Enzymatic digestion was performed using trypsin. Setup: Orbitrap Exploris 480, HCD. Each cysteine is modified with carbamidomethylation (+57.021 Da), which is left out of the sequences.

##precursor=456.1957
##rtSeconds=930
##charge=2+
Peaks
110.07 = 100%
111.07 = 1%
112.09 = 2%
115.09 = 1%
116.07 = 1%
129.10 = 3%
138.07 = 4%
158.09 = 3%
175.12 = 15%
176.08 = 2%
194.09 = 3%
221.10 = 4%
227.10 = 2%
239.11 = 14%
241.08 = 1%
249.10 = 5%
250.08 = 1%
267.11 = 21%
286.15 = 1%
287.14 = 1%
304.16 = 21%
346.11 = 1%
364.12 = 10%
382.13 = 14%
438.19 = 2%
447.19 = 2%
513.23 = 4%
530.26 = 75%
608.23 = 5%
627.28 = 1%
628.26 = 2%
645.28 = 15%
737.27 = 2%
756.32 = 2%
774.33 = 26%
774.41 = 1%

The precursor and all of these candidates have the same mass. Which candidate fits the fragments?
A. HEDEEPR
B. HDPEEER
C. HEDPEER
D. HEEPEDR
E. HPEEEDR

HEDPEER (C).

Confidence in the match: very strong
What each peak is:
- 110.07: imm H
- 112.09: imm R-17
- 158.09: y1-17
- 175.12: y1
- 227.10: int PE
- 239.11: a2
- 249.10: b2-18
- 267.11: b2
- 286.15: y2-18
- 287.14: y2-17
- 304.16: y2
- 364.12: b3-18
- 382.13: b3
- 447.19: precursor-18^2
- 513.23: y4-17
- 530.26: y4
- 608.23: b5
- 627.28: y5-18
- 628.26: y5-17
- 645.28: y5
- 737.27: b6
- 756.32: y6-18
- 774.33: y6